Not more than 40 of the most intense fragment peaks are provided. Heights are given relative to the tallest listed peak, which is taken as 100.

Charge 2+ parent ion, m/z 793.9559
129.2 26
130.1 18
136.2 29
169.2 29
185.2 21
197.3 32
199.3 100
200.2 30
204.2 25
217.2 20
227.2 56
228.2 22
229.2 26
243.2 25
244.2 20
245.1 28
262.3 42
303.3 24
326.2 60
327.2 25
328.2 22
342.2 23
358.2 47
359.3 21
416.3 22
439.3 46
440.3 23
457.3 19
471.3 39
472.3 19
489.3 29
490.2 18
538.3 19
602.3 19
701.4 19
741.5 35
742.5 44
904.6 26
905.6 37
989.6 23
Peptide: LLEDLVYPVEIVGK
Confidence: near certain, 99%
Close rivals: none
Elemental formula: C75H123N15O22; Error: +0.3 ppm; Backbone bonds with an ion: 7 of 13; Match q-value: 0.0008; Organism: Apis mellifera; Observed mass: 1585.897 Da
Fragment assignments: 129.2 [y1-H2O] | 136.2 [Y immonium] | 199.3 [a2] | 204.2 [y2] | 227.2 [b2] | 303.3 [y3] | 416.3 [y4] | 471.3 [b4] | 741.5 [y7] | 904.6 [y8]

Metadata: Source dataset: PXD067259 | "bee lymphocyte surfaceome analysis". Sample from Apis mellifera. The sample: material: hemocytes; extract: cell-surface tryptic shaving peptides. Enzymatic digestion was performed using trypsin. Instrument = Orbitrap Exploris 240; fragmentation = HCD. Fragments were measured at unit resolution, so match them within 0.5 m/z.